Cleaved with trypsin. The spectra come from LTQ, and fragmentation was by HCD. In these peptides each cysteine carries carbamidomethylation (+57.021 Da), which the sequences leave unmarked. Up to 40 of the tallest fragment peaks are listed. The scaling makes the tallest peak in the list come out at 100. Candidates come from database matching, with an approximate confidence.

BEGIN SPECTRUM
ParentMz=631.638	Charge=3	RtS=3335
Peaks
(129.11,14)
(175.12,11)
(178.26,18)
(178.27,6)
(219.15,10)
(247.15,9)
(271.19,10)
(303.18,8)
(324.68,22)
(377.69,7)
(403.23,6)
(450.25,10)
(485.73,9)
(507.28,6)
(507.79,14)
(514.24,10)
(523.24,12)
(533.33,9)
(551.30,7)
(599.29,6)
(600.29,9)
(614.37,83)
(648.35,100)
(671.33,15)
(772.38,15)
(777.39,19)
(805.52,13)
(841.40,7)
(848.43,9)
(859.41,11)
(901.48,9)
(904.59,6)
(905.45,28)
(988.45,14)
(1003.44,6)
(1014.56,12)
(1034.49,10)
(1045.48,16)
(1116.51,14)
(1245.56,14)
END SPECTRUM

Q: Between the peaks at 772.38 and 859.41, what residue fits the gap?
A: It works out to 87.03, which fits serine (S) (residue mass 87.03).

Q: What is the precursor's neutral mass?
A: M = (m/z − 1.00728) × 3 = 1891.892 Da.

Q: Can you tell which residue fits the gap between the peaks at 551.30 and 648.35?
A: With a residue mass of 97.05, proline (P) matches the gap of 97.05.

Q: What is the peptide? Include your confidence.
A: RPMASQTSEGAEPTFAGR
Confidence: confident

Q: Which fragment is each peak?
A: 175.12: y1 | 303.18: y3 | 324.68: y6^2 | 377.69: b7-H2O^2 | 450.25: y4 | 485.73: b9-H2O^2 | 514.24: b10-H2O^2 | 523.24: b10^2 | 551.30: y5 | 648.35: y6 | 671.33: b6 | 772.38: b7 | 777.39: y7 | 841.40: b8-H2O | 848.43: y8 | 859.41: b8 | 905.45: y9 | 988.45: b9 | 1034.49: y10 | 1045.48: b10 | 1116.51: b11 | 1245.56: b12

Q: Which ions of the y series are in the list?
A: y1, y3, y4, y5, y6, y7, y8, y9 and y10.

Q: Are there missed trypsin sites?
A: No.

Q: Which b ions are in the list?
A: b6, b7, b8, b9, b10, b11 and b12.